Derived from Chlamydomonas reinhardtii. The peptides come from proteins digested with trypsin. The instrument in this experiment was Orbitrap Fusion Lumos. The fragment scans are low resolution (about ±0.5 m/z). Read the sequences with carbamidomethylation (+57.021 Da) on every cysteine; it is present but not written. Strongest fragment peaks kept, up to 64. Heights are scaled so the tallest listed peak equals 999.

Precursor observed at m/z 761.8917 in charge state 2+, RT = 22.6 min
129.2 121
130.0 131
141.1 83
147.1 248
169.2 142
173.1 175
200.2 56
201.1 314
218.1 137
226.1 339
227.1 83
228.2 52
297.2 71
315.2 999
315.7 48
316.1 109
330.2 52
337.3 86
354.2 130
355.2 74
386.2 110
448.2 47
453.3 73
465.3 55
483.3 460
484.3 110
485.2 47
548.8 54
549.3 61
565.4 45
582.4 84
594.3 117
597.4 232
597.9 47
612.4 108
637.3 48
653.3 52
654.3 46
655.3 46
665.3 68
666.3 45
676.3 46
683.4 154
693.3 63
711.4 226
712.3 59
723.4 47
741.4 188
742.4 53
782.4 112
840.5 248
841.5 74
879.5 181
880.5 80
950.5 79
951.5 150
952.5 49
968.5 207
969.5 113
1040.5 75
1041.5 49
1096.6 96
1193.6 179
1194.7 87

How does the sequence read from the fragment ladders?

Taking the precursor at m/z 761.8917 with its charge of 2+, we get a neutral mass of 1521.769 Da.

In the y series, reading runs from the C-terminus and begins at water plus a proton (19.018):
y1 147.1: +128.1 = K/Q
y2 218.1: +71.0 = A
y3 315.2: +97.1 = P
y4 386.2: +71.0 = A
y5 483.3: +97.1 = P
y6 612.4: +129.1 = E
y7 741.4: +129.0 = E
y8 840.5: +99.1 = V
y9 968.5: +128.0 = K/Q
y10 1096.6: +128.1 = K/Q
y11 1193.6: +97.0 = P
Step from the last y ion to MH+: 329.2 = a stretch that the mass alone does not identify

b ions in order from the N-terminus, measured from a proton (1.007):
b2 201.1: +200.1 = perhaps A + E, or L/I + S, or T + V (order unknown)
b3 330.2: +129.1 = E
b? 683.4: +353.2 = a stretch that the mass alone does not identify
b? 782.4: +99.0 = V
b? 1040.5: +258.1 = tentatively E + E

Reading, N- to C-terminus: [gap 200.1]EP(K/Q)(K/Q)VEEPAPA(K/Q) (unresolved stretches are given as masses).

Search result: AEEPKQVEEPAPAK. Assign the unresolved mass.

AE weighs 200.080, for the gap of 200.1.
Its calculated mass is 1521.767 Da, and the precursor gives 1521.769.

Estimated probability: 99%
Fragment assignments:
y1+	147.1
y2+	218.1
y3+	315.2
y4+	386.2
y5+	483.3
y6+	612.4
y7+	741.4
y8+	840.5
y9+	968.5
y10+	1096.6
y10++	548.8
y11+	1193.6
y11++	597.4
b2+	201.1
b3+	330.2
b6+	683.4
b7+	782.4
b9+	1040.5
y1-H2O+	129.2
y1-NH3+	130.0
y2-H2O+	200.2
y3-H2O+	297.2
y5-H2O+	465.3
y6-H2O+	594.3
y7-H2O+	723.4
y9-H2O+	950.5
y9-NH3+	951.5
b6-H2O+	665.3
a2+	173.1
y5+ iso1	484.3
y7+ iso1	742.4
y8+ iso1	841.5
y9-NH3+ iso1	952.5
y9+ iso1	969.5
b9+ iso1	1041.5
y11+ iso1	1194.7